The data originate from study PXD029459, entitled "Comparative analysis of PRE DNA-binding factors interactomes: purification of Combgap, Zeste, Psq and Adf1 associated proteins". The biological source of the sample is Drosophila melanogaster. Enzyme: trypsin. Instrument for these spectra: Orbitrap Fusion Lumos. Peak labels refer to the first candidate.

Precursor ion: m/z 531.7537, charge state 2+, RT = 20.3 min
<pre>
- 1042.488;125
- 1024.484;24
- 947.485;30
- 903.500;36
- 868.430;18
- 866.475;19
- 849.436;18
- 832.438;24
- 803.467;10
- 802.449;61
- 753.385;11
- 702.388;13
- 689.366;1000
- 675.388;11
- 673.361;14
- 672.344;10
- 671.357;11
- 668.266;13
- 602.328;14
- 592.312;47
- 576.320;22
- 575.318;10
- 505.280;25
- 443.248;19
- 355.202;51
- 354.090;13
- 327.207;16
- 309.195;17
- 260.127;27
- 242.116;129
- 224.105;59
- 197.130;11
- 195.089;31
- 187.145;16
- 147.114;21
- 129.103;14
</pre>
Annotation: y1 (147.114), y5 (576.320), y7 (868.430), b2 (195.089), y1-H2O (129.103)
What it could be:
1. GHEYFNPAK | probable, 90%
Modified residues: none; Intensity explained: 5%; Backbone bonds with an ion: 3 of 8; Protein's organism: Drosophila melanogaster; Precursor neutral mass: 1061.493 Da; Order taken from the database: G1-H2, E3-Y4, F5-A8